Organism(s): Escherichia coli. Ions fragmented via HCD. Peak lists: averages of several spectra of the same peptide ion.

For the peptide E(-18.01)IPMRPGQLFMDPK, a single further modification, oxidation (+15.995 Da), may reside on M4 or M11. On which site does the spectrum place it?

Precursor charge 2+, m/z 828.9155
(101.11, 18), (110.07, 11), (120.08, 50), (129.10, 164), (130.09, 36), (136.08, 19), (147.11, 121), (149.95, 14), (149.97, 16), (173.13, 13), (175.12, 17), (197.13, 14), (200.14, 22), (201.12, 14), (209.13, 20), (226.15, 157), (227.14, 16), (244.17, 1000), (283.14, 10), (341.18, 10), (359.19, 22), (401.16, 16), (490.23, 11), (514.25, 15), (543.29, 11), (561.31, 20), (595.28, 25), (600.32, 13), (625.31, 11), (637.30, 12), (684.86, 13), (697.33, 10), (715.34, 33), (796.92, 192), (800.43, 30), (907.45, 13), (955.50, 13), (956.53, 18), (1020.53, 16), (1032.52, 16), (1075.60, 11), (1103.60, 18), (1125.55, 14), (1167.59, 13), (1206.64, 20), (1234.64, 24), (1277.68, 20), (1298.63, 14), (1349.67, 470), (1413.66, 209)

Ion(s) b8 at 907.45, b9 at 1020.53 and y9 at 1032.52: match for M4, no match for M11. It is on M4, making the peptide E(-18.01)IPM(+15.99)RPGQLFMDPK.

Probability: 99%
Identified fragments: 147.11 (y1 +K), 244.17 (y2 +P), 359.19 (y3 +D), 490.23 (y4 +M), 637.30 (y5 +F), 1032.52 (y9), 625.31 (b5), 907.45 (b8 +PGQ), 1020.53 (b9 +L), 1167.59 (b10 +F), 1298.63 (b11 +M), 1413.66 (b12 +D), 129.10 (y1-18), 130.09 (y1-17), 226.15 (y2-18), 227.14 (y2-17), 341.18 (y3-18), 561.31 (b5-64), 956.53 (b9-64), 1103.60 (b10-64), 1234.64 (b11-64), 1349.67 (b12-64), 197.13 (a2), 796.92 (prec-64^2+), 283.14 (PGQ internal), 543.29 (PGQLF internal), 101.11 (imm(K)), 120.08 (imm(F))